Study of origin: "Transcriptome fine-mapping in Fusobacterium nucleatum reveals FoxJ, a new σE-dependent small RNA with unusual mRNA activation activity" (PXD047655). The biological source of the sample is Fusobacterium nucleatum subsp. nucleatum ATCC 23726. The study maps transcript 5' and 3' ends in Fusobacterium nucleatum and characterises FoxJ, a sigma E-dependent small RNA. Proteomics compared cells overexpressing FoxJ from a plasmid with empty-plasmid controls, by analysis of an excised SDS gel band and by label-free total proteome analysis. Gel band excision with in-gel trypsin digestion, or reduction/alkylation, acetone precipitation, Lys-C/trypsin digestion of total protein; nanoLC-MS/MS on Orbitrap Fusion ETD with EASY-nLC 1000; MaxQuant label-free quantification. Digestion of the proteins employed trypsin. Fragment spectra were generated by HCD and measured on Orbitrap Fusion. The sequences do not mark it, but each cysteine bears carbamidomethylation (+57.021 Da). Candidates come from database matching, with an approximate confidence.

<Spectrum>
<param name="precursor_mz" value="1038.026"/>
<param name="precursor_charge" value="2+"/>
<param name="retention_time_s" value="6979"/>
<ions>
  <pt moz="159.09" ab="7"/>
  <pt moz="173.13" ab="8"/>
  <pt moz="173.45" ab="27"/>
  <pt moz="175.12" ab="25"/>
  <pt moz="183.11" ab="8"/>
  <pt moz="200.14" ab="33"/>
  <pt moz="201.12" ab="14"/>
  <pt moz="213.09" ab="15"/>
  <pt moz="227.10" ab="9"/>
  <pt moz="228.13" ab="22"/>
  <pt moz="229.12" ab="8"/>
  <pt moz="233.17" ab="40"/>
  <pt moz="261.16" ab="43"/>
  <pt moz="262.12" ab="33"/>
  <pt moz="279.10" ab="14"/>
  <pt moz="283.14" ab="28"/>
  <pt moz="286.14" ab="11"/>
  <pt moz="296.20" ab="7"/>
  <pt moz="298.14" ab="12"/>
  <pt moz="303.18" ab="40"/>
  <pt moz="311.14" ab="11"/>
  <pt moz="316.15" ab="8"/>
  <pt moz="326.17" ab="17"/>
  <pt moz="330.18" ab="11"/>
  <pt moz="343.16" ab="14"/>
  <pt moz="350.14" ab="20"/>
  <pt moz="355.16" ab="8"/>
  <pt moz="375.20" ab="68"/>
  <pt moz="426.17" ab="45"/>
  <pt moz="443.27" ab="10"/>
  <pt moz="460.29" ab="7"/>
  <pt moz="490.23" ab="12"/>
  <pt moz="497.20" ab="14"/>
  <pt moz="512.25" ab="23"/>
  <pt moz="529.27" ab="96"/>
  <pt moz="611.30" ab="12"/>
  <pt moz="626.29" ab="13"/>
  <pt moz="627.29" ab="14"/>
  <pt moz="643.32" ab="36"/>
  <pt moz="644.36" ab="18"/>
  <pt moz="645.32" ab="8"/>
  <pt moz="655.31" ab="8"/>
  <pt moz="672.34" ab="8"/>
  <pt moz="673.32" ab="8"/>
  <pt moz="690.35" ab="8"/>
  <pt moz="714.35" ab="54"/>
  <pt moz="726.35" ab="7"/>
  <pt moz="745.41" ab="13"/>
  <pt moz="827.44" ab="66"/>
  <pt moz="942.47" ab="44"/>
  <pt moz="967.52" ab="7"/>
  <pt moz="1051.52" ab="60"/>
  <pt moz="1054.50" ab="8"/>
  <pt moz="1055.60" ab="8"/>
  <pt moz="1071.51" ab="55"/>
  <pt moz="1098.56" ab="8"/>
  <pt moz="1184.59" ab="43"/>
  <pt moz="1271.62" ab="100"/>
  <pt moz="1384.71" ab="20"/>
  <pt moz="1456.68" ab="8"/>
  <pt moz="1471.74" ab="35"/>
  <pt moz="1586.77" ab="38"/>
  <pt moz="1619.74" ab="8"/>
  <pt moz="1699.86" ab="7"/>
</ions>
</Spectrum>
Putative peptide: IFNIDSLSLEDIANPEQR via the M+1 peak, probable
PTMs: none
Formula: C90H144N24O32
Explained intensity: 71%
Backbone bonds with an ion: 15 of 17
Measured neutral mass: 2074.037 Da (M+1 peak)
Order taken from the database: I1-F2, P15-E16
Matched peaks:
173.13	internal SL-CO
175.12	y1
183.11	internal SL-H2O
200.14	internal NI-CO
201.12	internal SL
227.10	internal PE
228.13	internal NI
229.12	internal ID
233.17	a2
261.16	b2
262.12	internal FN
298.14	internal IDS-H2O
303.18	y2
316.15	internal IDS
343.16	internal NID
355.16	internal PEQ
375.20	b3
490.23	internal FNID
512.25	y4-NH3
529.27	y4
626.29	y5-NH3
643.32	y5
672.34	b6-H2O
673.32	b6-NH3
690.35	b6
714.35	y6
827.44	y7
942.47	y8
1071.51	y9
1184.59	y10
1271.62	y11
1384.71	y12
1471.74	y13
1586.77	y14
1699.86	y15